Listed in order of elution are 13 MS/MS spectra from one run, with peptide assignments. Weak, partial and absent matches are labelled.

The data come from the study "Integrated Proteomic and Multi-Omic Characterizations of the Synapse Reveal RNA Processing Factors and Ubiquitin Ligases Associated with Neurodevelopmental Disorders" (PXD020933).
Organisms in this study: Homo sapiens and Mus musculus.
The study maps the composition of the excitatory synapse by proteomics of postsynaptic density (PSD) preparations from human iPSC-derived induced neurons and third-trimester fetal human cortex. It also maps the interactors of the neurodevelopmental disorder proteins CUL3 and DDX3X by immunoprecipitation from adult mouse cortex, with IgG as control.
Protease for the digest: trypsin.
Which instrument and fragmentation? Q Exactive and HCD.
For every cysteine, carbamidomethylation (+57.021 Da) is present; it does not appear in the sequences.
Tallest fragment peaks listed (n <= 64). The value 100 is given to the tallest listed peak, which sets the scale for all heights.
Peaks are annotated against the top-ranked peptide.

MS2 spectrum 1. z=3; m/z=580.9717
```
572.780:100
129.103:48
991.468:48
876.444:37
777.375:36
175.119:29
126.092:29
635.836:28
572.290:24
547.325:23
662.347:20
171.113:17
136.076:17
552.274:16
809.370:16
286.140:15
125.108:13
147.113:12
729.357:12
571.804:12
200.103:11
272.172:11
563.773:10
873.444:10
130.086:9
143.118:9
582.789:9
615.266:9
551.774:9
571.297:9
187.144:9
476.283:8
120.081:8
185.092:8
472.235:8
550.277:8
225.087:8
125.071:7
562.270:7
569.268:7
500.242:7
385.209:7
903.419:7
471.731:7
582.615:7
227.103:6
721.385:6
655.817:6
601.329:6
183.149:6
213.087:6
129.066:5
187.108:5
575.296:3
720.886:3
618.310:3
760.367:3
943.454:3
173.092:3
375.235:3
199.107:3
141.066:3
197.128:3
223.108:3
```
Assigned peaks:
y1 +R: 175.119
y12 2+: 571.804
y14 2+ +GA: 635.836
y16 2+ +GL: 720.886
b2 +AG: 129.066
y16 2+ isotope: 721.385
Candidates:
- AGGGGGLGAGSPALSGGQGRR isolated at M+1 (confidence 0.65)
- other (confidence 0.35)

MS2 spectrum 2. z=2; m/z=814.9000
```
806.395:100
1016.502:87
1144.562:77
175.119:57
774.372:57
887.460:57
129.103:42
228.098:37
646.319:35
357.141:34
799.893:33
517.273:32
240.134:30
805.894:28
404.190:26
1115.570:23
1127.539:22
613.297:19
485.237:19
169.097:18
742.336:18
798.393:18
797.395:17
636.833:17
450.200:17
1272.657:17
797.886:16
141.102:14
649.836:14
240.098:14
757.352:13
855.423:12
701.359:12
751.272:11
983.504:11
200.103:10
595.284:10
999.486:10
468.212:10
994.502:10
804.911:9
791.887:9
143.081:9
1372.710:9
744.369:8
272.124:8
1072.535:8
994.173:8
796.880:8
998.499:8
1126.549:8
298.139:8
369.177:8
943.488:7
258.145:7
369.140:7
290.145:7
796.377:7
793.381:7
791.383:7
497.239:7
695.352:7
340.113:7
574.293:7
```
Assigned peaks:
y1 +R: 175.119
y2 +D: 290.145
y3 +N: 404.190
y4 +L: 517.273
y5 +E: 646.319
y6 +Q: 774.372
y7 +L: 887.460
y8 +E: 1016.502
y9 +Q: 1144.562
y10 +K: 1272.657
y10 2+: 636.833
y11 2+ +E: 701.359
b2 +(+26)-SN: 228.098
b3 +E: 357.141
b4 +K: 485.237
b5 +Q: 613.297
b6 +E: 742.336
b7 +L: 855.423
y6-NH3: 757.352
y8-H2O: 998.499
y8-NH3: 999.486
y9-H2O: 1126.549
y9-NH3: 1127.539
b3-NH3: 340.113
b4-NH3: 468.212
b5-H2O: 595.284
a2: 200.103
p-H2O 2+: 805.894
p-NH3 2+: 806.395
int. EK-H2O: 240.134
int. EK: 258.145
Candidates:
- (+26)-SNEKQELQELNDR (confidence 0.85)
- other (confidence 0.15)
Mods: an acetaldehyde adduct on the N-terminus; Monoisotopic mass: 1627.7802 Da; Backbone bonds with an ion: 11 of 12; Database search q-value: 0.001

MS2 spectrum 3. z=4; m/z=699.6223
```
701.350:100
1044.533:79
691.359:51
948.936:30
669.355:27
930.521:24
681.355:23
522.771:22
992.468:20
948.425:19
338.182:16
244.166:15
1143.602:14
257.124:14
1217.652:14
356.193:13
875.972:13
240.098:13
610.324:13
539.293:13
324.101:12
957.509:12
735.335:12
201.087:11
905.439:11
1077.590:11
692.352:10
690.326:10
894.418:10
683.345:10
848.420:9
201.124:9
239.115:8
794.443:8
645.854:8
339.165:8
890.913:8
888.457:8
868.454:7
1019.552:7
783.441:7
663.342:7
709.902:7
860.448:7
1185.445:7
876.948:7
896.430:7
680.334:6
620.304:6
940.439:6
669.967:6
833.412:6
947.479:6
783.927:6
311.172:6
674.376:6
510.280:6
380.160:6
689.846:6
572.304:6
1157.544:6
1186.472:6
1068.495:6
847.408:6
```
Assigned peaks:
y5: 539.293
y6 +A: 610.324
y7 +A: 681.355
y8 +L: 794.443
y10 +PQ: 1019.552
y10 2+: 510.280
y12 +PT: 1217.652
y15 2+ +CCK: 833.412
y17 2+ +GS: 905.439
y18 2+ +S: 948.936
y19 2+ +S: 992.468
b17 2+: 888.457
y7-H2O: 663.342
y17-H2O 2+: 896.430
y18-NH3 2+: 940.439
Candidates:
- KKGAIVTISSGSCCKPTPQLAAFSASK isolated at M+1 (confidence 0.90)
Mods: only the fixed ones; Monoisotopic mass: 2793.4517 Da; Backbone bonds with an ion: 10 of 26; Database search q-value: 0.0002; Taxon: Homo sapiens

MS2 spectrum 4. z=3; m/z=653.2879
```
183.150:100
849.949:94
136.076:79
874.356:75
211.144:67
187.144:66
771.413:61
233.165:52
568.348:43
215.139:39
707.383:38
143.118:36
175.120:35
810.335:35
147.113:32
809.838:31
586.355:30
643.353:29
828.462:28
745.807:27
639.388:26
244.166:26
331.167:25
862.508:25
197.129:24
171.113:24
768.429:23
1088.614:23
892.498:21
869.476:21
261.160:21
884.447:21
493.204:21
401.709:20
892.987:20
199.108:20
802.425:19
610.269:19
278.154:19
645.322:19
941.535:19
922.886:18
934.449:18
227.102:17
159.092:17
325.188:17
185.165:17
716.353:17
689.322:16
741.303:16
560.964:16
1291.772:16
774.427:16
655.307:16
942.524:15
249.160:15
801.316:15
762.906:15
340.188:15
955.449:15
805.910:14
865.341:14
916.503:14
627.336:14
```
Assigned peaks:
y1 +K: 147.113
y2 +M: 278.154
y5 +ATC: 610.269
y6 +M: 741.303
y12 2+: 745.807
y13 2+ +Q: 809.838
y14 2+ +E: 874.356
b2 +(+26)-LA: 211.144
b3 +E: 340.188
a2: 183.150
immonium Y: 136.076
y13 2+ isotope: 810.335
Candidates:
- (+26)-LAEQAERYDDMATCMK (confidence 0.30)
- other (confidence 0.70)

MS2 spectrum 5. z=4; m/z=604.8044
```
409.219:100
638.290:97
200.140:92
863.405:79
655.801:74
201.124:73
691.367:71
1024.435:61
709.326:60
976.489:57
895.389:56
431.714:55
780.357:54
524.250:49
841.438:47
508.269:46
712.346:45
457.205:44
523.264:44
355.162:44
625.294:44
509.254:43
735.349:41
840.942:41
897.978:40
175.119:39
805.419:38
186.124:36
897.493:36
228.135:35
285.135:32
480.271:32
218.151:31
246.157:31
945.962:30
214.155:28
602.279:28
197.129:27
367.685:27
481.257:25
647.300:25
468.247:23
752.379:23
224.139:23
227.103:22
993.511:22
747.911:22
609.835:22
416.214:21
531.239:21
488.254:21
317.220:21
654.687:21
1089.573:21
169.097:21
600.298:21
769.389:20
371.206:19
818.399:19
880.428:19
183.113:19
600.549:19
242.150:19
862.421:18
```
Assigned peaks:
y1 +R: 175.119
y2 +A: 246.157
y3 +Y: 409.219
y4 +N: 523.264
y5 +N(deam): 638.290
y6 +A: 709.326
y6 2+: 355.162
y7 +A: 780.357
y8 +D: 895.389
y9 +E: 1024.435
y12 2+ +TGK: 655.801
y13 2+ +I: 712.346
y17 2+: 945.962
b2 +QL: 242.150
b6: 752.379
b7 +Q: 880.428
b8 +L: 993.511
y12-NH3 2+: 647.300
b2-H2O: 224.139
b3-H2O: 371.206
b4-H2O: 508.269
b4-NH3: 509.254
b6-NH3: 735.349
b6-H2O 2+: 367.685
b7-H2O: 862.421
b7-NH3: 863.405
b7-H2O 2+: 431.714
b8-NH3: 976.489
b8-H2O 2+: 488.254
b9-NH3: 1089.573
a2: 214.155
p-H2O 4+: 600.298
p-NH3 4+: 600.549
int. GK: 186.124
int. PE: 227.103
int. FH: 285.135
int. TGKE: 416.214
int. PEQL: 468.247
Candidates:
- QLFHPEQLITGKEDAAN(deam)NYAR (confidence 0.60)
- QLFHPEQLITGKEDAANN(deam)YAR (confidence 0.40)

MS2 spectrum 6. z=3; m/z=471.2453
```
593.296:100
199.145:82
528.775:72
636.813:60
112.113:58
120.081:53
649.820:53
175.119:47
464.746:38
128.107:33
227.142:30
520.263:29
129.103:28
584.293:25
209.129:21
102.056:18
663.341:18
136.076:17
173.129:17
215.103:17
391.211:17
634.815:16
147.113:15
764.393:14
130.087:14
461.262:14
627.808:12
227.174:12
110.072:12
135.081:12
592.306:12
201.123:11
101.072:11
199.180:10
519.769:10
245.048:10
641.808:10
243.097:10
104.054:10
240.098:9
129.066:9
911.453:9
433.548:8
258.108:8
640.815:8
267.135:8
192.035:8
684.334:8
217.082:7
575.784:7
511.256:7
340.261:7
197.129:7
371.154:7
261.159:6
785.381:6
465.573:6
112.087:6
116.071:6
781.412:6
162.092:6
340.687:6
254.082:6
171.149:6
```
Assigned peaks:
y1 +R: 175.119
y5 2+: 340.687
y6 +T: 781.412
y6 2+: 391.211
y7 2+ +F: 464.746
y8 2+ +Q: 528.775
y9 2+ +E: 593.296
y10 2+ +S: 636.813
b2 +(+26)-IS: 227.142
y3-NH3: 461.262
y4-NH3: 592.306
y5-NH3: 663.341
y6-NH3: 764.393
y7-NH3: 911.453
y8-H2O 2+: 519.769
y8-NH3 2+: 520.263
y9-H2O 2+: 584.293
y10-H2O 2+: 627.808
b2-H2O: 209.129
b7-H2O: 785.381
a1: 112.113
a2: 199.145
p-NH3 3+: 465.573
int. SE: 217.082
int. EQ-H2O: 240.098
int. EQ: 258.108
immonium Q: 101.072
immonium E: 102.056
immonium M: 104.054
immonium R-NH3: 112.087
immonium F: 120.081
Candidates:
- (+26)-ISEQFTAMFRR (confidence 0.85)
- other (confidence 0.15)
Mods: an acetaldehyde adduct on the N-terminus; Monoisotopic mass: 1410.7078 Da; Backbone bonds with an ion: 7 of 10; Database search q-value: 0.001

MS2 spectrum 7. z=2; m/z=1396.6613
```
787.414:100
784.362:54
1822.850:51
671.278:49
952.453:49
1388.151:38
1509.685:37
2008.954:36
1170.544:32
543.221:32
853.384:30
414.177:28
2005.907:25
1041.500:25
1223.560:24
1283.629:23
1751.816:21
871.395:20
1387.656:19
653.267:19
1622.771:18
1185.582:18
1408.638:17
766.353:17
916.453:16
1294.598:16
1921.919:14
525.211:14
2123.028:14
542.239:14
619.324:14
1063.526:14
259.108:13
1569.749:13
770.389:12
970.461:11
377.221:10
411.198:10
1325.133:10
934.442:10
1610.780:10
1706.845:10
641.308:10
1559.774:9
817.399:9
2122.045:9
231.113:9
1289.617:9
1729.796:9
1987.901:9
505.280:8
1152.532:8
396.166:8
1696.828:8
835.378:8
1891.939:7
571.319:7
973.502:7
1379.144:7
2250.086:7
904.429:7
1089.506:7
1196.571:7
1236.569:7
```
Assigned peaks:
y3 +MVK: 377.221
y4 +Q: 505.280
y5 +N: 619.324
y7 +PA: 787.414
y8 +E: 916.453
y9 +F: 1063.526
y10 +C: 1223.560
y11 +A: 1294.598
y12 +N: 1408.638
y13 +T: 1509.685
y14 +I: 1622.771
y15 +E: 1751.816
y16 +A: 1822.850
y17 +V: 1921.919
y18 +S: 2008.954
y19 +L: 2122.045
y20 +Q: 2250.086
b3 +(ac)-AYH: 414.177
b4 +E: 543.221
b5 +Q: 671.278
b6 +L: 784.362
b7 +S: 871.395
b8 +V: 970.461
b9 +A: 1041.500
b10 +E: 1170.544
b11 +I: 1283.629
b14 +TNA: 1569.749
b15 +C: 1729.796
b17 +FE: 2005.907
y7-NH3: 770.389
b2-H2O: 259.108
b3-H2O: 396.166
b4-H2O: 525.211
b5-H2O: 653.267
b6-H2O: 766.353
b7-H2O: 853.384
b8-H2O: 952.453
b10-H2O: 1152.532
b17-H2O: 1987.901
p-H2O 2+: 1387.656
p-NH3 2+: 1388.151
int. PANQ: 411.198
int. PANQM: 542.239
int. PANQMV: 641.308
Candidates:
- (ac)-AYHEQLSVAEITNACFEPANQMVK (confidence 0.90)
Mods: acetylation on the N-terminus; Monoisotopic mass: 2791.2946 Da; Backbone bonds with an ion: 18 of 23; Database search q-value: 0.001

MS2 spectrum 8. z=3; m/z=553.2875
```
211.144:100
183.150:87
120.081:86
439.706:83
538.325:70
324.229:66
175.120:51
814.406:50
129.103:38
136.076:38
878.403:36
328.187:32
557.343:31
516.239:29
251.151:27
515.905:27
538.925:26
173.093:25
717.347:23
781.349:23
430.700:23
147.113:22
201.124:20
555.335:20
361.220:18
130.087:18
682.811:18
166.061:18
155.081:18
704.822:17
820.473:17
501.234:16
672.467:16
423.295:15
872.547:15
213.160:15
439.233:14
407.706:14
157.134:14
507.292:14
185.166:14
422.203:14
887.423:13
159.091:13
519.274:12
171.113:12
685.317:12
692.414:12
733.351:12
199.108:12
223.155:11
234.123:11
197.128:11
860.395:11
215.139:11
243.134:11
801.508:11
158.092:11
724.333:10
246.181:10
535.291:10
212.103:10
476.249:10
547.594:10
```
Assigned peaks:
y1 +R: 175.120
y3 +SV: 361.220
y4 +D: 476.249
y6 +TM(ox): 724.333
y7 +G: 781.349
y8 +P: 878.403
y8 2+: 439.706
b2 +(+26)-AI: 211.144
b3 +L: 324.229
b4 +V: 423.295
b5 +D: 538.325
y1-NH3: 158.092
y8-CH4SO: 814.406
y8-H2O: 860.395
y8-CH4SO 2+: 407.706
y8-H2O 2+: 430.700
a2: 183.150
int. LVD: 328.187
Candidates:
- (+26)-AILVDLEPGTM(ox)DSVR (confidence 0.90)
Mods: an acetaldehyde adduct on the N-terminus and oxidation on M11; Monoisotopic mass: 1656.8393 Da; Backbone bonds with an ion: 10 of 14; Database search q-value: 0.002

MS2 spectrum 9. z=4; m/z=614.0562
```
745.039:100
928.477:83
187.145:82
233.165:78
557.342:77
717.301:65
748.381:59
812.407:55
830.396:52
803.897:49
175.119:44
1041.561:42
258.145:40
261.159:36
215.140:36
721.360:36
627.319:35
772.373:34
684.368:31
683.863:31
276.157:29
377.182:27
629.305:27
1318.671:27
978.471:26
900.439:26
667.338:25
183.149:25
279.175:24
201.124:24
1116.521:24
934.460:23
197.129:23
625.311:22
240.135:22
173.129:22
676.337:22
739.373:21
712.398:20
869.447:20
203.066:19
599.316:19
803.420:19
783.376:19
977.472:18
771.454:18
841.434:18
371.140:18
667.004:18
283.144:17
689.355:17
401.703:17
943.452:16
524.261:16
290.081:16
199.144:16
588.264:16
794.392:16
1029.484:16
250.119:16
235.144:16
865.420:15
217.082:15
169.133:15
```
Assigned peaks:
y2 +EK: 276.157
y10 2+: 627.319
y11 2+ +L: 683.863
y12 2+ +E: 748.381
y13 2+ +Q: 812.407
b2 +SN(deam): 203.066
b5 +EKQ: 588.264
b6 +E: 717.301
b7 +L: 830.396
y2-H2O: 258.145
y12-H2O 2+: 739.373
y13-H2O 2+: 803.420
y13-NH3 2+: 803.897
y11 2+ isotope: 684.368
Candidates:
- SN(deam)EKQELQELNDRFANFIEK (confidence 0.85)
- other (confidence 0.15)
Mods: deamidation on N2; Monoisotopic mass: 2452.1870 Da; Backbone bonds with an ion: 8 of 19; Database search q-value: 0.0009

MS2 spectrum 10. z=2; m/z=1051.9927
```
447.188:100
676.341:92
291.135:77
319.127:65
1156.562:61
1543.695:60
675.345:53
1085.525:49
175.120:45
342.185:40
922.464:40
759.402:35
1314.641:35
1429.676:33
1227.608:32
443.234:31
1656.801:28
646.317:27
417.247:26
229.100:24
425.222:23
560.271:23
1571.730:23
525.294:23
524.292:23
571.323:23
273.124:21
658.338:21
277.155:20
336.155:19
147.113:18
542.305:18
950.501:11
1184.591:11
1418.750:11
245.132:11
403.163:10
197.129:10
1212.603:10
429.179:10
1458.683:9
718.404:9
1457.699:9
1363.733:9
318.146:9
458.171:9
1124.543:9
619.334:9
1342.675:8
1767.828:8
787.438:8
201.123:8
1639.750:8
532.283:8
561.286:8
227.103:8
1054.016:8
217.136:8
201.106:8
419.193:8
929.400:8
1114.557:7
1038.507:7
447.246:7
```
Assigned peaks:
y1 +R: 175.120
y3 +LE: 417.247
y5 +ND: 646.317
y6 +L: 759.402
y7 +Y: 922.464
y8 +Y: 1085.525
y9 +A: 1156.562
y10 +A: 1227.608
y11 +S: 1314.641
y12 +D: 1429.676
y13 +N: 1543.695
y14 +L: 1656.801
b2 +(+26)-EY: 319.127
b3 +Q: 447.188
b4 +L: 560.271
b13: 1571.730
y14-NH3: 1639.750
y15-NH3: 1767.828
b3-H2O: 429.179
b8-H2O: 929.400
a2: 291.135
a3: 419.193
int. YL: 277.155
Candidates:
- (+26)-EYQLNDSAAYYLNDLER (confidence 0.90)
Mods: an acetaldehyde adduct on the N-terminus; Monoisotopic mass: 2101.9593 Da; Backbone bonds with an ion: 14 of 16; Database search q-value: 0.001

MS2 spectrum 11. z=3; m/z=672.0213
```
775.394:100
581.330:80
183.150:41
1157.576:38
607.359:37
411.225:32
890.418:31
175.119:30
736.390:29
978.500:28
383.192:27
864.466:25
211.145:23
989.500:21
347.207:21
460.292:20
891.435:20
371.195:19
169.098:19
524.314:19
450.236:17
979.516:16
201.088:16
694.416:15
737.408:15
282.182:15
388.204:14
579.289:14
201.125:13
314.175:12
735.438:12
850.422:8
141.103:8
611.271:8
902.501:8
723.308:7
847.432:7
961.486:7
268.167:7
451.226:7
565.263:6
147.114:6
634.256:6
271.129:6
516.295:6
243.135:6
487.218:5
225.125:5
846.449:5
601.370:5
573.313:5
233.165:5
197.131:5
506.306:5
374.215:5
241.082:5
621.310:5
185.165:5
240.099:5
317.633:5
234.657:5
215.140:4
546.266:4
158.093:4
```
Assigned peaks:
y1 +R: 175.119
y4 +STS: 450.236
y5 +D: 565.263
y7 +PL: 775.394
y7 2+: 388.204
y8 +D: 890.418
y9 +V: 989.500
y11 +PA: 1157.576
y11 2+: 579.289
b2 +(+26)-AI: 211.145
b3 +A: 282.182
b4 +E: 411.225
b5 +L: 524.314
b6 +G: 581.330
b7 +I: 694.416
y1-NH3: 158.093
b5-H2O: 506.306
a2: 183.150
int. PA-CO: 141.103
int. PA: 169.098
int. AE: 201.088
int. EL-CO: 215.140
int. EL-H2O: 225.125
int. EL: 243.135
int. PAV: 268.167
int. IAE: 314.175
int. AELG: 371.195
int. PAVD: 383.192
Candidates:
- (+26)-AIAELGIYPAVDPLDSTSR (confidence 0.90)
Mods: an acetaldehyde adduct on the N-terminus; Monoisotopic mass: 2013.0419 Da; Backbone bonds with an ion: 13 of 18; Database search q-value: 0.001

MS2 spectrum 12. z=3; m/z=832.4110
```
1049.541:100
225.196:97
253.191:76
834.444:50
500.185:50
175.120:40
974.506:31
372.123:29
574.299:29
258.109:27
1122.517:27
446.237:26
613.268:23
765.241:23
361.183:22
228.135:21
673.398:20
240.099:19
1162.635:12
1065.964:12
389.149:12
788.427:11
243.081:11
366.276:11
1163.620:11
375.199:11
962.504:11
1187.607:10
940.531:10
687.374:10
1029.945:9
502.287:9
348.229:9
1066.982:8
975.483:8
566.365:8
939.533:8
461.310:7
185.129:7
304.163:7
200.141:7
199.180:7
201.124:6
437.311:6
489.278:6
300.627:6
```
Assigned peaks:
y1 +R: 175.120
y3 +AD: 361.183
y4 +K: 489.278
y6 +AL: 673.398
y7 +D: 788.427
y8 +W: 974.506
y10 +NV: 1187.607
y17 2+: 1029.945
b2 +(+26)-LL: 253.191
b3 +L: 366.276
b4 +A: 437.311
a2: 225.196
Candidates:
- (+26)-LLLAGYDDFNCNVWDALKADR (confidence 0.85)
- other (confidence 0.15)
Mods: an acetaldehyde adduct on the N-terminus; Monoisotopic mass: 2494.1951 Da; Backbone bonds with an ion: 10 of 20; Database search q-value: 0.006

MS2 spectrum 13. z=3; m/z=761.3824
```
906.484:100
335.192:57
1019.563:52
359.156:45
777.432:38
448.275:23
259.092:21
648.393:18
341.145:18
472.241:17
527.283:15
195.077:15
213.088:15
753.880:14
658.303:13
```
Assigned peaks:
y3 +STK: 335.192
y4 +I: 448.275
y6 +TV: 648.393
y7 +E: 777.432
y8 +E: 906.484
y9 +L: 1019.563
b3 +(ac)-TSQ: 359.156
b4 +I: 472.241
b6 +GE: 658.303
b2-H2O: 213.088
b3-H2O: 341.145
int. EE: 259.092
Candidates:
- (ac)-TSQIGESFEEILEETVISTK (confidence 0.40)
- other (confidence 0.60)